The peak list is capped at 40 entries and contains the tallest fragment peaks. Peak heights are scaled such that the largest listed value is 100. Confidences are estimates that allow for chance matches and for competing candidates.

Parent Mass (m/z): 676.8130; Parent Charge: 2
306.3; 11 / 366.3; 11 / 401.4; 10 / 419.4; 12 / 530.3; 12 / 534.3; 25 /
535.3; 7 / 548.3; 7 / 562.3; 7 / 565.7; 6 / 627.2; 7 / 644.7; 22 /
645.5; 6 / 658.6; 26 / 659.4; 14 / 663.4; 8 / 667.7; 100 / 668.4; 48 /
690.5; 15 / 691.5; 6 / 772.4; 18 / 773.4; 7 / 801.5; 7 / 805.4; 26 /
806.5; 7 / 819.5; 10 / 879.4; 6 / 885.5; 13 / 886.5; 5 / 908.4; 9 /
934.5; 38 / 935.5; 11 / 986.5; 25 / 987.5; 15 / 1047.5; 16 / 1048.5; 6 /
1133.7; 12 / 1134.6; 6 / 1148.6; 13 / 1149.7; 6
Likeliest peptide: GM[+15.9949]TLEDGVDLMR
Reliability: secure, 99%
PTMs: oxidation on M2
Elemental formula: C54H93N15O21S2
Theoretical neutral mass: 1351.6112 Da
Matched intensity: 57%
Cleavages seen: 5 of 11
Precursor neutral mass: 1351.611 Da
Residues whose order the peaks leave open: G1-M2, T3-L4, G7-V8, D9-R12
Labelled peaks:
667.7	parent-18(2+)
934.5	y8
805.4	y7
534.3	y4
1047.5	y9 or b10
690.5	y6
1148.6	y10
419.4	y3 or b4
530.3	b5-18
935.5	y8 13C
306.3	y2 or b3
401.4	y3-18 or b4-18
819.5	b8
663.4	b6
535.3	y4 13C
801.5	b8-18
548.3	b5
806.5	y7 13C
1149.7	y10 13C
691.5	y6 13C

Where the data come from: The study's record names Bathymodiolus thermophilus and Bathymodiolus azoricus. Sample conditions: material: gill tissue. The digestion used trypsin. MS2 resolution: low (0.5 m/z tolerance).